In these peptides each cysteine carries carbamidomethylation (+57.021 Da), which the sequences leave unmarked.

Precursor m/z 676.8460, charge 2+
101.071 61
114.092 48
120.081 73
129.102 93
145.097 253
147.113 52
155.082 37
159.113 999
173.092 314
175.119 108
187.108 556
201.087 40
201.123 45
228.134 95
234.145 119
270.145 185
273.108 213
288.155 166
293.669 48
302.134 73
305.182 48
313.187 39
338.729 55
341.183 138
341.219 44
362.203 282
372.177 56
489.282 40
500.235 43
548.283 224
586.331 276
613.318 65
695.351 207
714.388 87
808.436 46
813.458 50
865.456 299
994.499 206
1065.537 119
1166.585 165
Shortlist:
* SVTAEGLFWGASK - 99%
Modifications: none
Elemental formula: C62H93N15O19
Precursor mass error: +0.2 ppm
Share of listed intensity explained: 78%
Backbone bonds with an ion: 11 of 12
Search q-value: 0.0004
Organism: Marchantia polymorpha
Measured neutral mass: 1351.677 Da
Assigned peaks: {"159.113": "a2", "187.108": "b2", "173.092": "internal-TA", "865.456": "y8", "362.203": "y4", "145.097": "internal-TA-CO", "548.283": "y5", "695.351": "y6", "994.499": "y9", "270.145": "b3-H2O", "288.155": "b3", "1166.585": "y11", "341.183": "b4-H2O", "234.145": "y2", "1065.537": "y10", "129.102": "y1-H2O", "302.134": "internal-TAE", "120.081": "immonium F", "147.113": "y1", "305.182": "y3", "808.436": "y7", "201.123": "internal-VT", "201.087": "internal-AE", "155.082": "internal-TA-H2O"}

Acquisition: Organism of origin: Marchantia polymorpha. Peptides were produced with trypsin as the protease. For these measurements the instrument was Q Exactive and fragmentation was done by HCD.